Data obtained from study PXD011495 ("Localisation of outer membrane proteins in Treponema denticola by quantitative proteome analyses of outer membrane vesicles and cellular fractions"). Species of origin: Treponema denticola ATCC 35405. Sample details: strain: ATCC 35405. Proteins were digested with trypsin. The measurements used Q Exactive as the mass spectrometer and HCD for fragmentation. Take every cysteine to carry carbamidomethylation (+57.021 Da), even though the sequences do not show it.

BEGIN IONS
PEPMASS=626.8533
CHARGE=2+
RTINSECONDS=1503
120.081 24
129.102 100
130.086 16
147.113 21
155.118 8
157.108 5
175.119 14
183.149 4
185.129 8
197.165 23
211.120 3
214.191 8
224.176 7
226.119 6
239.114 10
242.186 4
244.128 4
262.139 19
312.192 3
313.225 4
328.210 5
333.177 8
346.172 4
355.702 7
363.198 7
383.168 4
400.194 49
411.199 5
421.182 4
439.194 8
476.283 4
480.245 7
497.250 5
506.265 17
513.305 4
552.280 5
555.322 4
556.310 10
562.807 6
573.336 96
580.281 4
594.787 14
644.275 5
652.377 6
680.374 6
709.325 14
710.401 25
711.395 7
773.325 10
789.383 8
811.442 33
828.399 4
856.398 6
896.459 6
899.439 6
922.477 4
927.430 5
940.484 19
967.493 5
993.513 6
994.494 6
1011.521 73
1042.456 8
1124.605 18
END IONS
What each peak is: y1 at 175.119, y3 at 363.198, y4 at 476.283, y5 at 573.336, y6 at 710.401, y6++ at 355.702, y7 at 811.442, y8 at 940.484, y9 at 1011.521, y9++ at 506.265, y10 at 1124.605, y10++ at 562.807, b2 at 242.186, b3 at 313.225, b6 at 680.374, y1-H2O at 157.108, y3-NH3 at 346.172, y5-H2O at 555.322, y5-NH3 at 556.310, y8-H2O at 922.477, y9-H2O at 993.513, y9-NH3 at 994.494, b2-H2O at 224.176, a2 at 214.191, a6 at 652.377, int IA at 185.129, int TH-CO at 211.120, int TH at 239.114, int PIT at 312.192, int AETH at 439.194
ID: KIAETHPITSR (99%)
Modifications: none
Formula: C54H93N17O17
Precursor mass error: -1.2 ppm
Share of listed intensity explained: 50%
Cleavages seen: 9 of 10
Order not shown by the fragments: T9-S10